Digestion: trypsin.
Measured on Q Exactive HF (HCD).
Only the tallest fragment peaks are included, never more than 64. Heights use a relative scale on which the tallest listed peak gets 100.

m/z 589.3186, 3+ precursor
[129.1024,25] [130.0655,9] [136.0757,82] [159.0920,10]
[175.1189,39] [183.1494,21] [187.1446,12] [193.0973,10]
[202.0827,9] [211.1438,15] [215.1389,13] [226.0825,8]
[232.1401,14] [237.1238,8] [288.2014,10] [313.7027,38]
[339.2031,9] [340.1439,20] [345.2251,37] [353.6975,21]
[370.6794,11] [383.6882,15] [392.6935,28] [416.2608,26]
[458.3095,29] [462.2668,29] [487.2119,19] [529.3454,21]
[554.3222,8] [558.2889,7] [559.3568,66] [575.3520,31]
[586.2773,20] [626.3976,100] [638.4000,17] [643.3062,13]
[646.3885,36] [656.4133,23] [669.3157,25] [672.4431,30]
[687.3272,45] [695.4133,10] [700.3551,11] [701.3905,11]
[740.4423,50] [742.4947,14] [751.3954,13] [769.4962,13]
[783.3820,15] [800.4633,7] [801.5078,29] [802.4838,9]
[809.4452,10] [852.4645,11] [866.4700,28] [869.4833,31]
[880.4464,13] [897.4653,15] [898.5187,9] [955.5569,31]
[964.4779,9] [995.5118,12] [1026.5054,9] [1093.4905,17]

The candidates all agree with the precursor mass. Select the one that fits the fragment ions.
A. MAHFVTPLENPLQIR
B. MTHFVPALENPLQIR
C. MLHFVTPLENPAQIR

Option: A; peptide: MAHFVTPLENPLQIR. Number of matched b and y ions: 15 for A, 11 for B and 3 for C.

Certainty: confident
Fragment annotation: y1 (175.1189), y2 (288.2014), y5^2 (313.7027), internal PLQ (339.2031), b3 (340.1439), b7-H2O^2 (383.6882), b7^2 (392.6935), y3 (416.2608), b4 (487.2119), y4 (529.3454), a5 (558.2889), b5 (586.2773), y5 (626.3976), b6-H2O (669.3157), b6 (687.3272), y6 (740.4423), y14-NH3^2 (809.4452), y7-NH3 (852.4645), y7 (869.4833), b8 (897.4653), b9 (1026.5054)